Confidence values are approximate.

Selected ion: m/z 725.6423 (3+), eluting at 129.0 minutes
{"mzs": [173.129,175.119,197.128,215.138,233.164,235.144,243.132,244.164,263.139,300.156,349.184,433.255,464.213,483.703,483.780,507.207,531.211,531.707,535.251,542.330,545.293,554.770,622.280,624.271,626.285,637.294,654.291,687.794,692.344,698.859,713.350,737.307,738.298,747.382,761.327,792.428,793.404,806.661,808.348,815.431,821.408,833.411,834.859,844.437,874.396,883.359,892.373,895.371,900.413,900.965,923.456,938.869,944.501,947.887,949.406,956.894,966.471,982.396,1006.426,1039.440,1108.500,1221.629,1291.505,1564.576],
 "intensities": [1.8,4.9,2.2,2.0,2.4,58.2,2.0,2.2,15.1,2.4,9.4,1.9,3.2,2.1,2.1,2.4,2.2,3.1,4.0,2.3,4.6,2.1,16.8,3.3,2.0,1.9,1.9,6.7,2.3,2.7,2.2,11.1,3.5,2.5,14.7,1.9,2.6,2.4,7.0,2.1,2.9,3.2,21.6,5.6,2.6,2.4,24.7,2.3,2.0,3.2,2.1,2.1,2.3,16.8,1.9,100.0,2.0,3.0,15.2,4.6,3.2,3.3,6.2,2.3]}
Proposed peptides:
* YVEDFFEALGSSADSADSSR + a sodium ion in place of a proton (+21.982 Da) (site open) | 90%
Neutral mass: 2173.905 Da
Annotated peaks:
175.119,y1
349.184,y3
464.213,y4
535.251,y5
622.280,y6
737.307,y7
808.348,y8
895.371,y9
982.396,y10
1039.440,y11
687.794,y14(2+)
761.327,y15(2+)
834.859,y16(2+)
892.373,y17(2+)
956.894,y18(2+)
1006.426,y19(2+)
263.139,b2
507.207,b4
883.359,y17-H2O(2+)
947.887,y18-H2O(2+)
235.144,a2

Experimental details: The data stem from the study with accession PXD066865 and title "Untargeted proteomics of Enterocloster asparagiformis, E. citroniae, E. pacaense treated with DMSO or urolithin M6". The sample: material: cell lysate; treatment: vehicle (DMSO); time: 4 h. Proteolytic enzyme: trypsin. Tandem mass spectra were obtained on Orbitrap Fusion.